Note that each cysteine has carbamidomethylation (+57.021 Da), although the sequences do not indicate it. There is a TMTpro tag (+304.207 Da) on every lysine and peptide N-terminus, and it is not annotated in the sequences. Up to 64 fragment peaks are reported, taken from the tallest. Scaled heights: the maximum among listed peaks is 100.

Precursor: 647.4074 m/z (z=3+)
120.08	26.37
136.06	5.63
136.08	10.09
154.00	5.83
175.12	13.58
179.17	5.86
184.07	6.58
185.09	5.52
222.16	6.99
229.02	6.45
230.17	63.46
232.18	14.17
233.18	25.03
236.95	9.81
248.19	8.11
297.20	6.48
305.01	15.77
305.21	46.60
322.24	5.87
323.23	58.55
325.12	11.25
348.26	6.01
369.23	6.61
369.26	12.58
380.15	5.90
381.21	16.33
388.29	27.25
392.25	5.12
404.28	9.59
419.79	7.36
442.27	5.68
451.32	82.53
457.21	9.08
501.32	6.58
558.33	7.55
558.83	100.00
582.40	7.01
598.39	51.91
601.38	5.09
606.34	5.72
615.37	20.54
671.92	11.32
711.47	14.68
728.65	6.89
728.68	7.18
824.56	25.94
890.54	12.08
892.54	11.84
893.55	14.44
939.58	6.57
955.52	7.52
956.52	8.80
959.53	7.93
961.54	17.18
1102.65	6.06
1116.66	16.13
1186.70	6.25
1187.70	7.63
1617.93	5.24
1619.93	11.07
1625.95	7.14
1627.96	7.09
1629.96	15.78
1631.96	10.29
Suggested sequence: KTYDLLFK (99%)
Modified residues: only the fixed ones
Elemental formula: C74[13C]21H153N13[15N]6O22
Precursor error: +2.0 ppm
Explained intensity: 45%
Bonds covered: 7 of 7
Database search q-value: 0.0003
Protein: Ras-related protein Rab-10 (Rab10, P61027)
Position in protein: 4-11
Taxon: Mus musculus
Measured neutral mass: 1939.200 Da
Peaks accounted for: 120.08 -> F immonium | 136.08 -> Y immonium | 305.21 -> tag ion | 369.26 -> b1^2 | 380.15 -> int(TYD) | 419.79 -> b2^2 | 451.32 -> y1 | 501.32 -> b3^2 | 558.83 -> b4^2 | 598.39 -> y2 | 615.37 -> b5^2 | 671.92 -> b6^2 | 711.47 -> y3 | 824.56 -> y4 | 939.58 -> y5 | 1102.65 -> y6 | 1116.66 -> b4

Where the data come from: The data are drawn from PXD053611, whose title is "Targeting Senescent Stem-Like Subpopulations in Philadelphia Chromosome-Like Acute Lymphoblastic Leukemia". The biological material was derived from Mus musculus. Conditions of this sample: run type: fraction series; material: leukemia cells from xenograft; health: CRLF2-rearranged Ph-like B-cell acute lymphoblastic leukemia; treatment: ruxolitinib in vivo; extract: TiO2 phosphopeptide enrichment; mixed channels: ruxolitinib 0, 3, 7, 28, 56 days in two xenograft models; fraction: 20. Digestion: trypsin. Spectra were acquired by HCD fragmentation; the instrument was Q Exactive HF.